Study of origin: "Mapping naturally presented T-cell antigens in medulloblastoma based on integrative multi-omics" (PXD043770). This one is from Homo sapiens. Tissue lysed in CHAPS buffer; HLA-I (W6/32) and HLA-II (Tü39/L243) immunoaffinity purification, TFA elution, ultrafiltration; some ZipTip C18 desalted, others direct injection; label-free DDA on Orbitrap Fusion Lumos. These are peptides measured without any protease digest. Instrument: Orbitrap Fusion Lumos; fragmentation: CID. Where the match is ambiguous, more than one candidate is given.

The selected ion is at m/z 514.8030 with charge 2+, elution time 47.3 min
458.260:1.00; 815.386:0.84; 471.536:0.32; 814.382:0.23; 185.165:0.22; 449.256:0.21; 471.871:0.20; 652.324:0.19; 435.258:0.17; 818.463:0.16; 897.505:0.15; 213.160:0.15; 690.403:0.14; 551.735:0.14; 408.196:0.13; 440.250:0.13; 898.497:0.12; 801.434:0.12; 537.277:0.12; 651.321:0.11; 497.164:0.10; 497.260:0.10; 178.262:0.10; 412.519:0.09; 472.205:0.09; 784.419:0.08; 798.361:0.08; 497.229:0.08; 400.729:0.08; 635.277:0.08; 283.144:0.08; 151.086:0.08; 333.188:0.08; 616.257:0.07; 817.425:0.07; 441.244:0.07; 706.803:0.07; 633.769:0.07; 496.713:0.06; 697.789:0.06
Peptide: LPQSKETLL
Chance of being right: 0.99
Competing matches: -
Calculated mass: 1027.5914 Da
Precursor mass error: +0.1 ppm
Bonds covered: 5 of 8
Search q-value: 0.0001
Protein match: Mediator of RNA polymerase II transcription subunit 22 (MED22, Q15528)
Residues: 7-15
Neutral mass: 1027.591 Da
Labelled peaks: b6-H2O++ 333.188; y7-H2O++ 400.729; b8-H2O++ 440.250; internal PQSK 441.244; b8++ 449.256; y8++ 458.260; y6+ 690.403; b7+ 784.419; y7-NH3+ 801.434; y7+ 818.463; b8+ 897.505